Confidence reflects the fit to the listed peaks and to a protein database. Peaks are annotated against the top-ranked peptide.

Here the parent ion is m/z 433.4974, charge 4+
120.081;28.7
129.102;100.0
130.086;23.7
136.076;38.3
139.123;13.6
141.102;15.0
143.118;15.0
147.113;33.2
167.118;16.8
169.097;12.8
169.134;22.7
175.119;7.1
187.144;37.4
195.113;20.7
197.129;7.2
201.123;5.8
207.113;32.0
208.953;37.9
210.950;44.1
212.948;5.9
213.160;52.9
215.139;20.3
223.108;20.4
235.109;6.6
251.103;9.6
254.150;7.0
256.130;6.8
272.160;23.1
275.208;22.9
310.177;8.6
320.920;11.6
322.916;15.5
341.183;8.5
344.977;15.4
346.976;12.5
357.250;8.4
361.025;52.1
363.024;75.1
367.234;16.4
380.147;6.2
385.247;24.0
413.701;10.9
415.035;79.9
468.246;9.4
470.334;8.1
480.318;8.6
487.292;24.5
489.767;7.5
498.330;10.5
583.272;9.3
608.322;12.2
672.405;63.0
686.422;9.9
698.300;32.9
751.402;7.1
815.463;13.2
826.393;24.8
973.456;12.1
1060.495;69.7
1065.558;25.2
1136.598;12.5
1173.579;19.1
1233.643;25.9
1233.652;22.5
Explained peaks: 147.113: y1, 275.208: y2, 487.292: y4, 686.422: y6, 815.463: y7, 489.767: y8^2, 1065.558: y9, 1136.598: y10, 1233.643: y11, 215.139: b2, 385.247: b4, 498.330: b5, 129.102: y1-18, 130.086: y1-17, 608.322: y11-18^2, 197.129: b2-18, 367.234: b4-18, 480.318: b5-18, 187.144: a2, 357.250: a4, 470.334: a5, 254.150: int TIG-18, 256.130: int PAS, 272.160: int TIG, 341.183: int KPD, 380.147: int SYE, 136.076: immonium Y
Interpretation: ITIGLPASYEAKPDKK
Chance of being right: 98%
Mods: none
Chemical formula: C79H131N19O24
Theoretical neutral mass: 1729.9614 Da
Intensity explained: 37%
Bonds covered: 11 of 15
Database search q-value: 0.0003
Species: Flavobacterium johnsoniae
Measured neutral mass: 1729.960 Da
Order not fixed by the main ion series: I1-T2, I3-G4, A11-K12, P13-D14

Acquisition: The sample was sourced from Flavobacterium johnsoniae. The study asks which PorP/SprF-like shuttle proteins recognize Type B C-terminal domains (CTDs) of type IX secretion substrates in Flavobacterium johnsoniae. Strains producing sfGFP fused to various CTDs, or periplasmic sfGFP as a control, were cross-linked and anti-GFP pull-downs were analysed by label-free quantitative proteomics, with three biological replicates each injected three times. The sample: strain: CJ1827 (streptomycin-resistant derivative of ATCC 17061); material: cell lysate; medium: Casitone Yeast Extract (CYE); extract: anti-GFP co-immunoprecipitation after DSSO cross-linking. Cleavage enzyme: trypsin. The instrument used was Q Exactive Plus. Peaks come from MaxQuant's processed lists, in which most multiply charged fragments are given as 1+.